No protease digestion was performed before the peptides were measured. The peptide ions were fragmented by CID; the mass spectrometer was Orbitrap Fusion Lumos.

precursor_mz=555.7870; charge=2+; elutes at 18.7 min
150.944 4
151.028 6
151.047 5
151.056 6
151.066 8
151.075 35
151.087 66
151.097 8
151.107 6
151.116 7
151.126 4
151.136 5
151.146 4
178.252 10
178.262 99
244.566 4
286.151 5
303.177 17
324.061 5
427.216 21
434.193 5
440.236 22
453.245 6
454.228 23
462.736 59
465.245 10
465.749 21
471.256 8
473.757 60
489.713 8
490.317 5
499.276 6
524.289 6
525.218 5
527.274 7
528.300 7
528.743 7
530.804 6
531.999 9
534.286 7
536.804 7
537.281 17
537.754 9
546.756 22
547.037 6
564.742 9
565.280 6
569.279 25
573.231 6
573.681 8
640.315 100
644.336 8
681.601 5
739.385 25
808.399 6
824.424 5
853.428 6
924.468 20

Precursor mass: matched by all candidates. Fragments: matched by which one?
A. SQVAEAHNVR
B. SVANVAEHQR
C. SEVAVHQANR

Answer: B
b and y ion matches: 0 for A, 11 for B and 0 for C.

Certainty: 0.99
Ion assignments:
m/z 640.315: y5
m/z 462.736: y8++
m/z 739.385: y6
m/z 569.279: y4
m/z 454.228: b5-NH3
m/z 440.236: y3
m/z 427.216: y7++
m/z 924.468: y8
m/z 303.177: y2
m/z 471.256: b5
m/z 808.399: b8
m/z 853.428: y7
m/z 453.245: b5-H2O
m/z 286.151: y2-NH3